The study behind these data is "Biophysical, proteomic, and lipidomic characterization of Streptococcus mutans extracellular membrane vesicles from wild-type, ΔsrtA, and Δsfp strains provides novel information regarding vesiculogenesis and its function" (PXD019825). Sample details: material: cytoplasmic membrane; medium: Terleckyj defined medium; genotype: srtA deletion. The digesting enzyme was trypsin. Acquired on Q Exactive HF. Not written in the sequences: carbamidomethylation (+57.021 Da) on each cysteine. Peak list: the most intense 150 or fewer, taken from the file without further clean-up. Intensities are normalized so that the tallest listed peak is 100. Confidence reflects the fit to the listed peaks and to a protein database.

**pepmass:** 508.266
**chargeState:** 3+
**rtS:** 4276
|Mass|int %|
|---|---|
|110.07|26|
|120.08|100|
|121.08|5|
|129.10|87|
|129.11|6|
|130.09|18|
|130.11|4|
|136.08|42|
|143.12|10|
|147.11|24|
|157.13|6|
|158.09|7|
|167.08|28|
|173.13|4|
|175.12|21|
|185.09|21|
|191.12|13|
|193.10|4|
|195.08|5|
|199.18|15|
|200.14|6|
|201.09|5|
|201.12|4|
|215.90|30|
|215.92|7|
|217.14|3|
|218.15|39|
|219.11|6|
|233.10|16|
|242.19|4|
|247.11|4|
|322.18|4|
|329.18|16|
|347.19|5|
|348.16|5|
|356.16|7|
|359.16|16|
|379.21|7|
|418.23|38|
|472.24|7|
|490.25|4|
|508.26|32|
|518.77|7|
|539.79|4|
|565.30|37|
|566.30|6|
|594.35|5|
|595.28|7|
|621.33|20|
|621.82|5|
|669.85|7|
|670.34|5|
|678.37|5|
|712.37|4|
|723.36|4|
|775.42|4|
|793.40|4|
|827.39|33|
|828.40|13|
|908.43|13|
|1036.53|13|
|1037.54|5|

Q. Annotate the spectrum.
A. 147.11 y1 +K, 218.15 y2 +A, 347.19 y3 +E, 418.23 y4 +A, 565.30 y5 +F, 678.37 y6 +L, 793.40 y7 +D, 908.43 y8 +D, 1036.53 y9 +K, 518.77 y9++, 129.10 y1-H2O, 130.09 y1-NH3, 200.14 y2-H2O, 201.12 y2-NH3, 329.18 y3-H2O, 356.16 b3-H2O, 712.37 b6-H2O, 827.39 b7-H2O, 233.10 a2, 508.26 precursor+++, 191.12 int(FA-CO), 201.09 int(AE), 219.11 int(FA), 242.19 int(IK), 348.16 int(FAE), 359.16 int(KDD), 472.24 int(IKDD), 120.08 imm(F), 121.08 imm(F) M+1, 130.11 y1-H2O M+1, 566.30 y5 M+1, 828.40 b7-H2O M+1, 1037.54 y9 M+1

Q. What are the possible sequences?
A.
#1 EMLIKDDLFAEAK, 0.99

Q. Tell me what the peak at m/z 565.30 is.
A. The signal at m/z 565.30 corresponds to y5, namely the last 5 residues (FAEAK), charge 1+.

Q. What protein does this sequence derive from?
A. HD domain-containing protein (IGS65_004430, A0AAX1K4K8), residues 405 to 417.